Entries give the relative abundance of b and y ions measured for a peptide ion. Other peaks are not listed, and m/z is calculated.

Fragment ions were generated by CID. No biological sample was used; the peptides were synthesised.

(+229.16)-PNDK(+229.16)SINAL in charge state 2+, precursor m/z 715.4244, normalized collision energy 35
x=441.266 y=4 = b2 / x=457.279 y=10 = b4 2+ / x=500.795 y=24 = b5 2+ / x=556.293 y=100 = b3 / x=557.337 y=55 = b6 2+ / x=614.359 y=66 = b7 2+ / x=649.877 y=57 = b8 2+ / x=874.556 y=88 = y6
x=913.551 y=2 = b4 / x=989.583 y=4 = y7 / x=1000.583 y=2 = b5 / x=1103.626 y=2 = y8 / x=1113.667 y=3 = b6

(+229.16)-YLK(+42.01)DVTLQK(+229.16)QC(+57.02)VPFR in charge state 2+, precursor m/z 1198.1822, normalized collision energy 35
x=393.234 y=13 = b1 / x=419.240 y=14 = y3 / x=506.318 y=13 = b2 / x=518.309 y=5 = y4 / x=646.361 y=3 = y8 2+ / x=676.423 y=18 = b3 / x=678.339 y=9 = y5 / x=702.903 y=4 = y9 2+
x=753.427 y=5 = y10 2+ / x=791.450 y=100 = b4 / x=795.487 y=5 = b9 2+ / x=802.961 y=62 = y11 2+ / x=806.398 y=14 = y6 / x=859.516 y=5 = b10 2+ / x=860.474 y=10 = y12 2+ / x=890.518 y=23 = b5
x=939.532 y=18 = b11 2+ / x=945.527 y=9 = y13 2+ / x=989.066 y=11 = b12 2+ / x=991.566 y=19 = b6 / x=1002.069 y=20 = y14 2+ / x=1104.650 y=11 = b7 / x=1111.126 y=10 = b14 2+ / x=1163.656 y=22 = y7
x=1232.709 y=10 = b8 / x=1291.714 y=21 = y8 / x=1404.798 y=19 = y9 / x=1505.846 y=29 = y10 / x=1589.967 y=9 = b9 / x=1604.914 y=49 = y11 / x=1718.025 y=5 = b10 / x=1719.941 y=19 = y12
x=1878.056 y=3 = b11 / x=1890.047 y=9 = y13 / x=1977.124 y=9 = b12

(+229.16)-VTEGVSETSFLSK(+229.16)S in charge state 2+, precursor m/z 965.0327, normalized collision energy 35
x=329.239 y=9 = b1 / x=430.286 y=4 = b2 / x=463.308 y=9 = y2 / x=499.790 y=3 = y7 2+ / x=550.340 y=17 = y3 / x=559.329 y=16 = b3 / x=564.311 y=1 = y8 2+ / x=607.827 y=6 = y9 2+
x=616.350 y=25 = b4 / x=657.361 y=1 = y10 2+ / x=663.424 y=11 = y4 / x=685.872 y=3 = y11 2+ / x=715.419 y=22 = b5 / x=750.393 y=3 = y12 2+ / x=802.451 y=19 = b6 / x=810.492 y=28 = y5
x=897.524 y=22 = y6 / x=912.511 y=100 = b13 2+ / x=931.493 y=20 = b7 / x=998.572 y=18 = y7 / x=1032.541 y=8 = b8 / x=1119.573 y=10 = b9 / x=1127.615 y=9 = y8 / x=1214.647 y=34 = y9
x=1266.641 y=7 = b10 / x=1313.715 y=4 = y10 / x=1370.736 y=21 = y11 / x=1379.726 y=10 = b11 / x=1466.758 y=6 = b12 / x=1499.779 y=2 = y12 / x=1600.827 y=18 = y13

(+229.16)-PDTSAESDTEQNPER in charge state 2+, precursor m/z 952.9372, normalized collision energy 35
x=401.214 y=7 = y3 / x=442.250 y=52 = b2 / x=515.257 y=5 = y4 / x=543.298 y=7 = b3 / x=602.757 y=2 = y10 2+ / x=630.330 y=9 = b4 / x=643.316 y=23 = y5 / x=701.367 y=9 = b5
x=772.358 y=4 = y6 / x=830.409 y=26 = b6 / x=873.406 y=100 = y7 / x=917.441 y=6 = b7 / x=988.433 y=7 = y8 / x=1032.468 y=80 = b8 / x=1075.465 y=25 = y9 / x=1133.516 y=5 = b9
x=1204.508 y=11 = y10 / x=1262.559 y=23 = b10 / x=1275.545 y=10 = y11 / x=1362.577 y=14 = y12 / x=1390.617 y=11 = b11 / x=1463.625 y=68 = y13 / x=1504.660 y=21 = b12 / x=1578.651 y=4 = y14
x=1730.755 y=17 = b14

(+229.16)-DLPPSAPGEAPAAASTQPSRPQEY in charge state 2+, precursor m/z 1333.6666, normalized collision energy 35
x=458.281 y=20 = b2 / x=536.235 y=2 = y4 / x=555.334 y=6 = b3 / x=652.387 y=1 = b4 / x=692.336 y=2 = y5 / x=739.419 y=11 = b5 / x=810.456 y=26 = b6 / x=876.421 y=23 = y7
x=928.942 y=3 = y18 2+ / x=964.530 y=4 = b8 / x=1004.480 y=3 = y8 / x=1056.503 y=4 = y21 2+ / x=1066.053 y=7 = b20 2+ / x=1093.573 y=16 = b9 / x=1105.527 y=100 = y9 / x=1161.572 y=5 = y23 2+
x=1164.610 y=15 = b10 / x=1178.608 y=3 = b22 2+ / x=1192.559 y=14 = y10 / x=1243.130 y=15 = b23 2+ / x=1263.596 y=10 = y11 / x=1334.634 y=3 = y12 / x=1403.737 y=4 = b13 / x=1405.671 y=3 = y13
x=1474.774 y=5 = b14 / x=1502.723 y=38 = y14 / x=1561.806 y=2 = b15 / x=1573.760 y=28 = y15 / x=1662.854 y=1 = b16 / x=1702.803 y=3 = y16 / x=1759.825 y=4 = y17 / x=1790.912 y=8 = b17
x=1856.877 y=68 = y18 / x=1927.914 y=8 = y19

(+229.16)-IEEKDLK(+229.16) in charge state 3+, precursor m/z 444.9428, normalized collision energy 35
x=245.184 y=1 = y2 2+ / x=343.254 y=3 = b1 / x=365.221 y=24 = b4 2+ / x=366.744 y=3 = y4 2+ / x=376.276 y=100 = y1 / x=422.734 y=27 = b5 2+ / x=431.266 y=9 = y5 2+ / x=472.297 y=6 = b2
x=479.276 y=22 = b6 2+ / x=489.360 y=21 = y2 / x=601.339 y=7 = b3 / x=604.387 y=21 = y3 / x=729.434 y=1 = b4 / x=732.482 y=2 = y4 / x=844.461 y=3 = b5

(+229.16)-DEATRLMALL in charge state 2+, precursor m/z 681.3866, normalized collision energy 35
x=245.186 y=1 = y2 / x=345.197 y=9 = b1 / x=401.716 y=2 = b5 2+ / x=444.770 y=1 = y8 2+ / x=458.258 y=5 = b6 2+ / x=474.240 y=3 = b2 / x=509.292 y=8 = y9 2+ / x=523.779 y=7 = b7 2+
x=545.277 y=18 = b3 / x=559.297 y=23 = b8 2+ / x=560.348 y=11 = y5 / x=615.839 y=100 = b9 2+ / x=716.449 y=3 = y6 / x=802.426 y=3 = b5 / x=817.496 y=2 = y7 / x=888.534 y=8 = y8
x=1017.576 y=8 = y9 / x=1117.587 y=6 = b8

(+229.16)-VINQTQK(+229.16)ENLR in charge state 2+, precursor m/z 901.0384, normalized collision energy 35
x=329.239 y=48 = b1 / x=402.246 y=13 = y3 / x=442.323 y=17 = b2 / x=444.777 y=4 = y5 2+ / x=531.289 y=17 = y4 / x=556.366 y=13 = b3 / x=559.330 y=13 = y7 2+ / x=623.359 y=22 = y8 2+
x=635.898 y=9 = b7 2+ / x=680.381 y=30 = y9 2+ / x=684.424 y=39 = b4 / x=700.419 y=39 = b8 2+ / x=736.923 y=48 = y10 2+ / x=757.441 y=57 = b9 2+ / x=785.472 y=26 = b5 / x=813.983 y=100 = b10 2+
x=888.546 y=17 = y5 / x=913.530 y=13 = b6 / x=1016.605 y=17 = y6 / x=1117.653 y=26 = y7 / x=1245.711 y=17 = y8 / x=1270.788 y=22 = b7 / x=1359.754 y=52 = y9 / x=1399.831 y=22 = b8
x=1472.838 y=52 = y10 / x=1513.874 y=13 = b9 / x=1626.958 y=30 = b10